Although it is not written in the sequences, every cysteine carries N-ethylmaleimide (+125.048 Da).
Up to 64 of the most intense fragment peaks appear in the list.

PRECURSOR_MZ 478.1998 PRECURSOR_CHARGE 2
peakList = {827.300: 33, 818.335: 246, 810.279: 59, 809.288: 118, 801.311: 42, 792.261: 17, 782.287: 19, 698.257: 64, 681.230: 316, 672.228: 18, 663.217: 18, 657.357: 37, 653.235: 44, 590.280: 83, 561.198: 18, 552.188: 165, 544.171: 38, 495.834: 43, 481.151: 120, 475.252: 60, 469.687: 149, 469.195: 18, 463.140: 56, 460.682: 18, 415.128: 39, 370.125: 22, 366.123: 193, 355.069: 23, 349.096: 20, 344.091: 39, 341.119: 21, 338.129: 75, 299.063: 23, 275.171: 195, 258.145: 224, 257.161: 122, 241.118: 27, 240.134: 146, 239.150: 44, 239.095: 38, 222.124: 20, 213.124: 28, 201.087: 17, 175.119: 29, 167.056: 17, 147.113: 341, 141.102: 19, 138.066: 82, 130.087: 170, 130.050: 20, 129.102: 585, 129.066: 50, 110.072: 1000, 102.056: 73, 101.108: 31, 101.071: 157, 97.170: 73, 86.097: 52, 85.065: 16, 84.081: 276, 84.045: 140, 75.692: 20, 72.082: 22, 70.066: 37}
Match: HCDAEQK
P(correct): 0.99
Next best: none close
Elemental formula: C38H58N12O15S; Calculated mass: 954.3865 Da; Precursor mass error: -1.6 ppm; Matched intensity: 82%; Bond coverage: 6 of 6; Taxon: Drosophila melanogaster; Residues the ladder does not order: none
Ion assignments: {"imm H": 110.072, "y1-H2O": 129.102, "y1": 147.113, "b5": 681.230, "imm K-NH3": 84.081, "y6": 818.335, "y2-NH3": 258.145, "y2": 275.171, "b2": 366.123, "y1-NH3": 130.087, "b4": 552.188, "imm Q": 101.071, "parent-NH3^2+": 469.687, "imm E-H2O": 84.045, "y2-H2O": 257.161, "b3": 481.151, "b6": 809.288, "y5": 590.280, "a2": 338.129, "imm E": 102.056, "y4": 475.252, "b3-H2O": 463.140, "a5": 653.235, "y6-NH3": 801.311, "internal CD": 344.091, "internal CDA": 415.128, "internal CDAE": 544.171, "imm K": 101.108, "b5^2+": 341.119, "b5-H2O": 663.217, "parent-H2O^2+": 469.195, "b6-NH3": 792.261, "internal AE": 201.087}

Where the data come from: The origin of the sample is Drosophila melanogaster. Experimental condition: strain: S2R+; material: cells; genotype: control knockdown (lacZ dsRNA). Proteins were digested with trypsin. Mass spectrometer: Q Exactive Plus. Fragmentation method: HCD.